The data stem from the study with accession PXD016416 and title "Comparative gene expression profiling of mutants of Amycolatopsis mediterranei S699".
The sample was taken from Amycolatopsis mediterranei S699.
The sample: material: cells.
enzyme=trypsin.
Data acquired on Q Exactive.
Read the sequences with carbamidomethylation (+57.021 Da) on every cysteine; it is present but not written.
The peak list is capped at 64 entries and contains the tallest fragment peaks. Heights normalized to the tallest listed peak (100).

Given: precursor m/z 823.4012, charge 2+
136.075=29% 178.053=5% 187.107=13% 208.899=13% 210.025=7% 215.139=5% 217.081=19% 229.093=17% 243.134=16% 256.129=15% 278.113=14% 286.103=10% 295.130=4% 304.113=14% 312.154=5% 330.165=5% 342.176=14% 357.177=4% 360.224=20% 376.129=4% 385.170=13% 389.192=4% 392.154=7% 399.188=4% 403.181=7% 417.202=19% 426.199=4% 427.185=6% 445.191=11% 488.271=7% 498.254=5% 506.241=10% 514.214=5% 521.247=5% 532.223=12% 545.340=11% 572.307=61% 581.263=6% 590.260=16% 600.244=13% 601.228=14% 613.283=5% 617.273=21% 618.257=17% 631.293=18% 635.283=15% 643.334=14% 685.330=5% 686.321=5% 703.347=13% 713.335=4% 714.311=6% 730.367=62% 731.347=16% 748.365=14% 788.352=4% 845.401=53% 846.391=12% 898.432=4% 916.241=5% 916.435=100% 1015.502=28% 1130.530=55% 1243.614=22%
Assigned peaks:
- b9, 916.435
- b7, 730.367
- y6, 572.307
- y12, 1130.530
- y9, 845.401
- y11, 1015.502
- y13, 1243.614
- y4, 360.224
- internal-SE, 217.081
- b6, 631.293
- internal-EL, 243.134
- b3-H2O, 256.129
- y7, 643.334
- internal-SSE, 304.113
- b2, 187.107
- b4-H2O, 385.170
- internal-SELD, 445.191
- internal-SSE-H2O, 286.103
- b4, 403.181
- internal-SEL, 330.165
- b6-H2O, 613.283
- internal-SEL-H2O, 312.154
- b5-H2O, 498.254
- internal-EL-CO, 215.139
- internal-PDGGV, 426.199
- y8-NH3²⁺, 357.177
Proposed sequence: VSSELDVADSAPDGGVK
Probability: 99%
Theoretical neutral mass: 1644.7843 Da; Error: +2.2 ppm; Intensity explained: 60%; Protein: DUF4097 domain-containing protein (RAM_32345, A0A9R0P267); Protein's organism: Amycolatopsis mediterranei; Residues the ladder does not order: V1-S2, S3-E4, P12-D13, G14-K17